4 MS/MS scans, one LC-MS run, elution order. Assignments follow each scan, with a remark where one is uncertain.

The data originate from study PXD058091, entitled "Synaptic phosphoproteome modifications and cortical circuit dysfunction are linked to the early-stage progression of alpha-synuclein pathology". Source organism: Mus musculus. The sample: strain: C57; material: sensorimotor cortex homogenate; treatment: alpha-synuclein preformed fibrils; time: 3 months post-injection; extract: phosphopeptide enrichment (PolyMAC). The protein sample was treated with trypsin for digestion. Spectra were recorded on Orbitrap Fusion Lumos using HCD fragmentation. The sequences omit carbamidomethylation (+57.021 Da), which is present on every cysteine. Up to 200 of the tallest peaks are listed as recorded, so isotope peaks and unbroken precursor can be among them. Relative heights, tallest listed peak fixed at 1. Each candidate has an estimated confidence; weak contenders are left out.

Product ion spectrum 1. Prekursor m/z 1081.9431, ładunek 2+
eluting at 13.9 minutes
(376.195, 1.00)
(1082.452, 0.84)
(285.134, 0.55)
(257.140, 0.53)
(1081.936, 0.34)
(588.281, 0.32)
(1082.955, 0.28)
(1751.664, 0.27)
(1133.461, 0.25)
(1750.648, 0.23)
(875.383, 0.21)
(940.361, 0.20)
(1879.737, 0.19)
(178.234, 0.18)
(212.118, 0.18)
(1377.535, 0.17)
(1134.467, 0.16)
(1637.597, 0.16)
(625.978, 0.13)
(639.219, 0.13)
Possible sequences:
#1 HFKDEEEDEEEASPDGSGR | 0.90
Molecular formula: C87H127N25O40; Share of listed intensity explained: 64%; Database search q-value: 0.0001; Species: Mus musculus; Observed mass: 2161.872 Da; Order not shown by the fragments: H1-F2, D4-E6, E7-D8, E11-S13, P14-D15, G16-R19
Fragment annotation:
257.140: a2
285.134: b2
376.195: y4
588.281: y6
875.383: y9
1081.936: p++
1133.461: y11
1134.467: y11 isotope
1377.535: y13
1750.648: y16
1751.664: y16 isotope

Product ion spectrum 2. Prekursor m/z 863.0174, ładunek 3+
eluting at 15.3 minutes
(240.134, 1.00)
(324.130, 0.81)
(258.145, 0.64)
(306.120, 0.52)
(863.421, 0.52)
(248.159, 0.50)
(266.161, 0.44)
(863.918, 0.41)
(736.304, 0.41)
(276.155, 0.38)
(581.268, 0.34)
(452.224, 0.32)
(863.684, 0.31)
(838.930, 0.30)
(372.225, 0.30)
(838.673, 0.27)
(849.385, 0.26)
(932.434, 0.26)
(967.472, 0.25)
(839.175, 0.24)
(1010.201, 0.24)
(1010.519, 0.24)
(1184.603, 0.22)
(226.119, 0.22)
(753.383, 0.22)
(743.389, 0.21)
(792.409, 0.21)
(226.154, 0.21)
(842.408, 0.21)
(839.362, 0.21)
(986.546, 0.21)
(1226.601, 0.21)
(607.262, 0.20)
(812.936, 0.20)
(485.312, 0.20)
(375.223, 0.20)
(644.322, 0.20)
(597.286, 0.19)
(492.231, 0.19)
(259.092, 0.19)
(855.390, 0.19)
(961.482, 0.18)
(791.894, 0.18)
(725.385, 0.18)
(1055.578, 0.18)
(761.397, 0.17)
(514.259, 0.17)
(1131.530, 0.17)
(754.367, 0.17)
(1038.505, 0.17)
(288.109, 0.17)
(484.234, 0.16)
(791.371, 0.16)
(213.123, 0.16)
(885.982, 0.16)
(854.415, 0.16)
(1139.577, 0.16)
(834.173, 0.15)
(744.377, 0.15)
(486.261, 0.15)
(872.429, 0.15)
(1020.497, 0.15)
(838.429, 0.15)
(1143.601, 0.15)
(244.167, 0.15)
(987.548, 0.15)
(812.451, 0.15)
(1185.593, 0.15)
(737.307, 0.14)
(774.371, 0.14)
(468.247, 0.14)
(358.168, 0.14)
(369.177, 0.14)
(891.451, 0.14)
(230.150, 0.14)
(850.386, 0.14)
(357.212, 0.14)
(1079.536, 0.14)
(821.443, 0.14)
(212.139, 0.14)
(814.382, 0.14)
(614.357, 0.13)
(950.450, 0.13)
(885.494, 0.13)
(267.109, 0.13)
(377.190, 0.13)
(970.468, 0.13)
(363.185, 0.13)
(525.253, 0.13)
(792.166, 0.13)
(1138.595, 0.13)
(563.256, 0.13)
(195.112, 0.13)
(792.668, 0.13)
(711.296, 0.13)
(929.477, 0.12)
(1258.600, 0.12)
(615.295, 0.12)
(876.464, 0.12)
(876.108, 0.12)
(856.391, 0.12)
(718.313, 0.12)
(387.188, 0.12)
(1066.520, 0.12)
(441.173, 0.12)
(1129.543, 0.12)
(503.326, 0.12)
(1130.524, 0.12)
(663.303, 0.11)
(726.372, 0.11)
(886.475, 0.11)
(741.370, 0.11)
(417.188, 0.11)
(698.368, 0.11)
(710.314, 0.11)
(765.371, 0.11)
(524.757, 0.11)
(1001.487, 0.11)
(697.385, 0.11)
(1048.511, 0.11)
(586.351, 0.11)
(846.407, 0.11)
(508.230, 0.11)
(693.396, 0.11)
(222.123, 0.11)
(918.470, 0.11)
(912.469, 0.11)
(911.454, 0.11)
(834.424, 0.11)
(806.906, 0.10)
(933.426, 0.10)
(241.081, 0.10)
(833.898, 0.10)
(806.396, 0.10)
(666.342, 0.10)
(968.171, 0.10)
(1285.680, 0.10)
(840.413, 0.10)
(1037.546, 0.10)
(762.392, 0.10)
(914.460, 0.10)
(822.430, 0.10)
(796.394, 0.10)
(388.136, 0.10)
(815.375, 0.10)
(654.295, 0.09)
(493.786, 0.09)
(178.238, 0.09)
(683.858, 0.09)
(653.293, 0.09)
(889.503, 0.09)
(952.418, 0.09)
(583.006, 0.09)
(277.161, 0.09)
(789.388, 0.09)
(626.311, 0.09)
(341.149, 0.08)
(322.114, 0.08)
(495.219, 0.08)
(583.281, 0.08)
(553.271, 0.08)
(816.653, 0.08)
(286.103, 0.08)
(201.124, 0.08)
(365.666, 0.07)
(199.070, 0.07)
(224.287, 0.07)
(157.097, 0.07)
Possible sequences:
#1 KNDGVKESSESTNT(+79.97)T(+79.97)IEDEDTK | 0.20
#2 KNDGVKESSEST(+79.97)NTT(+79.97)IEDEDTK | 0.15
#3 KNDGVKESSEST(+79.97)NT(+79.97)TIEDEDTK | 0.15
#4 KNDGVKESSES(+79.97)TNT(+79.97)TIEDEDTK | 0.05
#5 something unlisted | 0.45
These differ only in where the modification sits.
Observed mass: 2586.030 Da
Fragment annotation under the best match:
226.119: b2-NH3
230.150: y2-H2O
248.159: y2
341.149: b3-NH3
358.168: b3
363.185: y3
377.190: b7-H2O++
486.261: a5
492.231: y4
514.259: b5
581.268: b11++
607.262: y5
736.304: y6
737.307: y6 isotope
753.383: b7-H2O
754.367: b7-NH3
840.413: b8-H2O
849.385: y7
850.386: y7 isotope
932.434: y8-H3PO4

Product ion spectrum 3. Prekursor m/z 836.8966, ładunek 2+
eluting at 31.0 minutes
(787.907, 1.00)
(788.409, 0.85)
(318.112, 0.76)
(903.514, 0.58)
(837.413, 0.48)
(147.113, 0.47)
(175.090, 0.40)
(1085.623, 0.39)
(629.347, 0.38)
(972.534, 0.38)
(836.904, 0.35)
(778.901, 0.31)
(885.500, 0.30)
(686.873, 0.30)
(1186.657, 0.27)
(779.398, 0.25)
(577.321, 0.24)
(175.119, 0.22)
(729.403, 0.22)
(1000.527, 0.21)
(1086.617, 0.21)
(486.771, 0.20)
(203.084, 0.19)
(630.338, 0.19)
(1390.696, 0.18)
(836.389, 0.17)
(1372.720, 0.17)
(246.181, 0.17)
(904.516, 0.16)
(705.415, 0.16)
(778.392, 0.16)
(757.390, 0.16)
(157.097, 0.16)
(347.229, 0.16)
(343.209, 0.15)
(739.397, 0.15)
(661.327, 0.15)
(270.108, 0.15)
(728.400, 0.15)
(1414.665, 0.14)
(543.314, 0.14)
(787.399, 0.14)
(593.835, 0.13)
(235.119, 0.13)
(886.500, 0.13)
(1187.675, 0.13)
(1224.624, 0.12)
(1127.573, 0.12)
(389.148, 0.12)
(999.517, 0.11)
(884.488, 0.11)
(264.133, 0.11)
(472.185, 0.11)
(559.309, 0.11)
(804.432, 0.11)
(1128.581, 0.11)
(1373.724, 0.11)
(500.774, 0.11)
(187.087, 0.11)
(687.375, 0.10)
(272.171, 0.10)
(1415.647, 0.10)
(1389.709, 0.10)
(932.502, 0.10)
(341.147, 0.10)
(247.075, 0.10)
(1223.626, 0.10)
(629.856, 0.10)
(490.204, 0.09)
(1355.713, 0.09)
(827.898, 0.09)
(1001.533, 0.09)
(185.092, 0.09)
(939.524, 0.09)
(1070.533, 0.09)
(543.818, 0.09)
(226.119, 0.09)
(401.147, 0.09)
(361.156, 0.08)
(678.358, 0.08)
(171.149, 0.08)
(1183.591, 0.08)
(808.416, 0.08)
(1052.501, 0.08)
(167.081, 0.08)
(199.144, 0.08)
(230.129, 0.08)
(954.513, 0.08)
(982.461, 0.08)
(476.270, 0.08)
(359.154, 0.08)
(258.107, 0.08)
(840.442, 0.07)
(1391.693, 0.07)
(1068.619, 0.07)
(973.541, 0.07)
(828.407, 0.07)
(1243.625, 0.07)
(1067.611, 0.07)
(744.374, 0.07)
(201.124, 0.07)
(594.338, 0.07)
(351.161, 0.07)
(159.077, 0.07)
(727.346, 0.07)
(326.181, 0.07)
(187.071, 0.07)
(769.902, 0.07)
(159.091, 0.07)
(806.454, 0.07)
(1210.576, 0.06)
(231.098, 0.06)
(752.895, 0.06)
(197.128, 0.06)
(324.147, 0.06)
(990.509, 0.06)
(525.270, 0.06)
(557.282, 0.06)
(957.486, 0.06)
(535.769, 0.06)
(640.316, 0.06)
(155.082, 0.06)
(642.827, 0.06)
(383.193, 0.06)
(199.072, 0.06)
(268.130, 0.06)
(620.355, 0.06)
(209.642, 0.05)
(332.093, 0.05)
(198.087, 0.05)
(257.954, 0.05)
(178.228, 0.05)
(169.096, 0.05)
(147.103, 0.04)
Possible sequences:
#1 AMDATLS(+79.97)PTKTETVK | 0.99
Molecular formula: C67H118N17O28PS; Share of listed intensity explained: 52%; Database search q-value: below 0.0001; Species: Mus musculus; Observed mass: 1671.779 Da; Order not shown by the fragments: A1-M2
Fragment annotation:
147.113: y1
159.077: int DA-CO
175.090: a2
187.071: int DA
201.124: int TV
203.084: b2
231.098: int TE
246.181: y2
247.075: int MD
318.112: b3
347.229: y3
361.156: a4
389.148: b4
472.185: b5-H2O
476.270: y4
486.771: y9-H3PO4++
490.204: b5
535.769: y9++
543.314: y10-H3PO4++
543.818: y10-H3PO4++ isotope
559.309: y5-H2O
577.321: y5
593.835: y11-H3PO4++
594.338: y11-H3PO4++ isotope
629.347: y12-H3PO4++
642.827: y11++
686.873: y13-H3PO4++
687.375: y13-H3PO4++ isotope
705.415: y6
727.346: y13-NH3++
787.907: p-H3PO4++
788.409: p-H3PO4++ isotope
806.454: y7
827.898: p-H2O++
828.407: p-H2O++ isotope
885.500: y8-H2O
886.500: y8-H2O isotope
903.514: y8
904.516: y8 isotope
972.534: y9-H3PO4
973.541: y9-H3PO4 isotope
1052.501: y9-H2O
1085.623: y10-H3PO4
1086.617: y10-H3PO4 isotope
1183.591: y10
1186.657: y11-H3PO4
1372.720: y13-H3PO4
1373.724: y13-H3PO4 isotope

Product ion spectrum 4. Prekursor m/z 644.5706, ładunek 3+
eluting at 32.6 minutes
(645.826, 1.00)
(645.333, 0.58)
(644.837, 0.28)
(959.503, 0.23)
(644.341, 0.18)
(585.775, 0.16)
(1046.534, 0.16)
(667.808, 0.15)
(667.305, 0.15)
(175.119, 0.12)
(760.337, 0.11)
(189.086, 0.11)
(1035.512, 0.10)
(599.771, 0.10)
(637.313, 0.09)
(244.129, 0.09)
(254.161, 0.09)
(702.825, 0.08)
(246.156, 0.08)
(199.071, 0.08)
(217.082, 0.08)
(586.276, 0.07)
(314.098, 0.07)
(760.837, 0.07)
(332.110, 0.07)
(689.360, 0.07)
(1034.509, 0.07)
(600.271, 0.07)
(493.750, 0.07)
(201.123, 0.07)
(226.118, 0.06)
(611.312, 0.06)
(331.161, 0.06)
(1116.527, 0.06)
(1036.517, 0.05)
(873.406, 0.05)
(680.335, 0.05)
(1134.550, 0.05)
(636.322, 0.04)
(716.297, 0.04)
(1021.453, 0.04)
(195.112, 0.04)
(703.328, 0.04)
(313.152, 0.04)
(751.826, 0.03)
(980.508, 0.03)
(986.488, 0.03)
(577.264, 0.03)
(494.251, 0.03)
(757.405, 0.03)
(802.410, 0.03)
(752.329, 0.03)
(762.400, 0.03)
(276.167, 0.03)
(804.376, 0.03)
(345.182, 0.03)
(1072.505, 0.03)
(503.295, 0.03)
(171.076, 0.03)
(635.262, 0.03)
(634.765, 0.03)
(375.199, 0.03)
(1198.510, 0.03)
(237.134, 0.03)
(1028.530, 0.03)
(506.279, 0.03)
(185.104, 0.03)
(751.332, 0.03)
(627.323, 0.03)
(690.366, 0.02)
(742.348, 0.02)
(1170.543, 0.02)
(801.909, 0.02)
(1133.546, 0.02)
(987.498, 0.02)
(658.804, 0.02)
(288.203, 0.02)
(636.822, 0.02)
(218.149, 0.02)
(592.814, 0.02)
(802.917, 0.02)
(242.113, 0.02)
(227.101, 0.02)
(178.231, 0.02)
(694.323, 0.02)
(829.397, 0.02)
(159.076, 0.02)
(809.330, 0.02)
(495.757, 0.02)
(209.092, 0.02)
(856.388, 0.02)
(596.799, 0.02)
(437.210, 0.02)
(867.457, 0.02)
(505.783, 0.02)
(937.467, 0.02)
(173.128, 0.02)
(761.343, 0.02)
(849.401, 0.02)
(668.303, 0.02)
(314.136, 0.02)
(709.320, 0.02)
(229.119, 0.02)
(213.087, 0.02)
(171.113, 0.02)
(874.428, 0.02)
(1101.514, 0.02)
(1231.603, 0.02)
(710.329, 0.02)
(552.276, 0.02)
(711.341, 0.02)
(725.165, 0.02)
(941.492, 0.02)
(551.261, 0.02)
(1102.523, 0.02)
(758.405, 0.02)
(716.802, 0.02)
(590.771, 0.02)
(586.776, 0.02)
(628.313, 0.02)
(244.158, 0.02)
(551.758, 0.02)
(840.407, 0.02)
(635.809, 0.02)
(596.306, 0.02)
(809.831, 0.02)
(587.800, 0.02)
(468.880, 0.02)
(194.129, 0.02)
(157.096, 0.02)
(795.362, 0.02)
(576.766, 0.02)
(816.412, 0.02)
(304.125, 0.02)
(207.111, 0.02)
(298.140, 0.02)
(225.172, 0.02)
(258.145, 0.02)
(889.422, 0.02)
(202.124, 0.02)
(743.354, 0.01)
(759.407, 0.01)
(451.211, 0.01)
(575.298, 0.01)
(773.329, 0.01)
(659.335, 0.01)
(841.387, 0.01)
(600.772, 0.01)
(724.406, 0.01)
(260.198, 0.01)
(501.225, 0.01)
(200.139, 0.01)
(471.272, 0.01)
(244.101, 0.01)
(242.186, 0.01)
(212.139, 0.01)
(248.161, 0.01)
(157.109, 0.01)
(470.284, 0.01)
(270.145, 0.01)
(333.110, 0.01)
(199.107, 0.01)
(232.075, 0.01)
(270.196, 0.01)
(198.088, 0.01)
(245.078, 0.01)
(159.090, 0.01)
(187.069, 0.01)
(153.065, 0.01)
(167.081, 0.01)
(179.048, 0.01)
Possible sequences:
#1 DTDAYS(+79.97)DLS(+79.97)DGEKEAR | 0.95
Molecular formula: C71H112N20O39P2; Share of listed intensity explained: 17%; Species: Mus musculus; Observed mass: 1930.690 Da; Order not shown by the fragments: D1-T2, A4-S9, G11-E12
Fragment annotation:
157.109: y1-H2O
175.119: y1
189.086: a2
199.071: b2-H2O
217.082: b2
246.156: y2
314.098: b3-H2O
332.110: b3
333.110: b3 isotope
345.182: y6++
375.199: y3
437.210: y8-H3PO4++
493.750: y9-H3PO4++
494.251: y9-H3PO4++ isotope
503.295: y4
551.261: y10-H3PO4++
551.758: y10-H3PO4++ isotope
634.765: y11-H3PO4++
635.262: y11-H3PO4++ isotope
689.360: y6
690.366: y6 isotope
716.297: y12-H3PO4++
716.802: y12-H3PO4++ isotope
804.376: y7
809.330: y14-H3PO4++
809.831: y14-H3PO4++ isotope
873.406: y8-H3PO4
986.488: y9-H3PO4
987.498: y9-H3PO4 isotope
1101.514: y10-H3PO4
1102.523: y10-H3PO4 isotope